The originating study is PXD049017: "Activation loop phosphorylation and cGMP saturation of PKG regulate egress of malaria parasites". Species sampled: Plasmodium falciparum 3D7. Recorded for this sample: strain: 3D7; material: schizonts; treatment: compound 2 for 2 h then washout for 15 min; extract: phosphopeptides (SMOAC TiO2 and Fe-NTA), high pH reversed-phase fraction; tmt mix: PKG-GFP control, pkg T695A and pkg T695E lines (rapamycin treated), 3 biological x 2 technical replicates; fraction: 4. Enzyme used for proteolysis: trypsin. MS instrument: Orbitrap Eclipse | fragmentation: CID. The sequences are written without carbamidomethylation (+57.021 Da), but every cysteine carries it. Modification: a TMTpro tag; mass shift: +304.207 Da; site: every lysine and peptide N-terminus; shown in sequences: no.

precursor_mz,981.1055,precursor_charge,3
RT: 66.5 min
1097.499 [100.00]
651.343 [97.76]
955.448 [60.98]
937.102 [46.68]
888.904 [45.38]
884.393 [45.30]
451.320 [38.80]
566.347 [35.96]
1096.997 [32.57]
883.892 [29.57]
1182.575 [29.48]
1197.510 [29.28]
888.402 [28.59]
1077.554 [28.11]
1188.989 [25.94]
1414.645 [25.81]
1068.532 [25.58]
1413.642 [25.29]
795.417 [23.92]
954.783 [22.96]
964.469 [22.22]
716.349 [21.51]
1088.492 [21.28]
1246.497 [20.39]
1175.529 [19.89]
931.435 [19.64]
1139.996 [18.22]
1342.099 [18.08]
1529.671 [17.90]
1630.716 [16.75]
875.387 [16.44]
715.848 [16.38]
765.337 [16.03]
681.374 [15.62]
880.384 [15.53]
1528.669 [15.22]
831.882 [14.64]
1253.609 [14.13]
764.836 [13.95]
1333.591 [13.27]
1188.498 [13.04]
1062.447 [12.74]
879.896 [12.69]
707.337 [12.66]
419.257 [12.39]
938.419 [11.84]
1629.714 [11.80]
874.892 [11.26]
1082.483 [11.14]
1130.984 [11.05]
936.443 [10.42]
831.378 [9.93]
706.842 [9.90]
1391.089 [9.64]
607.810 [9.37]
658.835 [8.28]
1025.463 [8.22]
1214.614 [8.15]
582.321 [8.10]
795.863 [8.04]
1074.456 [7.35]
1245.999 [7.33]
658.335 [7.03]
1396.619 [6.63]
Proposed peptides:
  NYS[+79.9663]PSEIHTDCANICNDDK	weak
  NYS[+79.9663]PSELHTDCANICNDDK	weak
Peaks accounted for (top candidate):
- y1, 451.320
- y2, 566.347
- y3, 681.374
- y4, 795.417
- y5, 955.448
- y6, 1068.532
- y7, 1182.575
- y8, 1253.609
- y11, 1629.714
- y12++, 883.892
- y16++, 1096.997
- b1, 419.257
- b2, 582.321
- b6, 1062.447
- b7, 1175.529
- b9, 1413.642
- b10, 1528.669
- b10++, 764.836
- b18++, 1245.999
- y5-NH3, 938.419
- y12-H2O++, 874.892
- y12-NH3++, 875.387
- y13-H2O++, 931.435
- y16-NH3++, 1088.492
- b3-H3PO4, 651.343
- b6-H3PO4, 964.469
- b7-H3PO4, 1077.554
- b8-H3PO4, 1214.614
- b8-H3PO4++, 607.810
- b9-NH3, 1396.619
- b9-H3PO4++, 658.335
- b10-H3PO4++, 715.848
- b11-H3PO4++, 795.863
- b12-H3PO4++, 831.378
- b13-H3PO4++, 888.402
- b9-H3PO4++ M+1, 658.835
- b10-H3PO4++ M+1, 716.349
- b10++ M+1, 765.337
- b12-H3PO4++ M+1, 831.882
- y12++ M+1, 884.393
- b13-H3PO4++ M+1, 888.904
- b18++ M+1, 1246.497
- b9 M+1, 1414.645
- b10 M+1, 1529.671
- y11 M+1, 1630.716